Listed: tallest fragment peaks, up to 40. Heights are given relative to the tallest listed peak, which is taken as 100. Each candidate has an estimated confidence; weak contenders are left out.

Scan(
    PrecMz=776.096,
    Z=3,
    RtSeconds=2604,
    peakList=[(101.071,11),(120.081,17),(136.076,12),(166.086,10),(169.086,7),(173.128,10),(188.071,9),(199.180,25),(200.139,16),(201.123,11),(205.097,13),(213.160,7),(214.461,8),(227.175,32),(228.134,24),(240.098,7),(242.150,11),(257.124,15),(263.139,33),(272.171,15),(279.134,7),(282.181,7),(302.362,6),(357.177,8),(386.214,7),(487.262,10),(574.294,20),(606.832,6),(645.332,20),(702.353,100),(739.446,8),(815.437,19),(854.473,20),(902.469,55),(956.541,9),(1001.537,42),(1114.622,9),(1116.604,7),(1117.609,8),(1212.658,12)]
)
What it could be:
#1 LIINSSSLQQQIVSIGASTNPR [99%]
PTMs: none | Matched intensity: 71% | Backbone bonds with an ion: 12 of 21 | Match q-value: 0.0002 | Source protein: LPS-assembly lipoprotein LptE (lptE, A0A2S6EZ63) | Position in protein: 74-95 | Taxon: Legionella pneumophila | Observed mass: 2325.266 Da | Termini: one end was not made by the enzyme | Stretches of unproven order: I3-Q9, P21-R22
Assignments:
y2	272.17
y3	386.21
y4	487.26
y5	574.29
y6	645.33
y7	702.35
y8	815.44
y9	902.47
y10	1001.54
y11	1114.62
b2	227.18
b9	956.54
b11	1212.66
a2	199.18
internal SL-CO	173.13
internal IN-CO	200.14
internal SL	201.12
internal IV	213.16
internal IN	228.13
internal LQ	242.15
internal QQ	257.12
imm Q	101.07

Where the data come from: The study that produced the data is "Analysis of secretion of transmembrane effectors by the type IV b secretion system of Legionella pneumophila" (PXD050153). Sampled organism(s): Legionella pneumophila. Protease: trypsin. Instrument and fragmentation method: Q Exactive, HCD.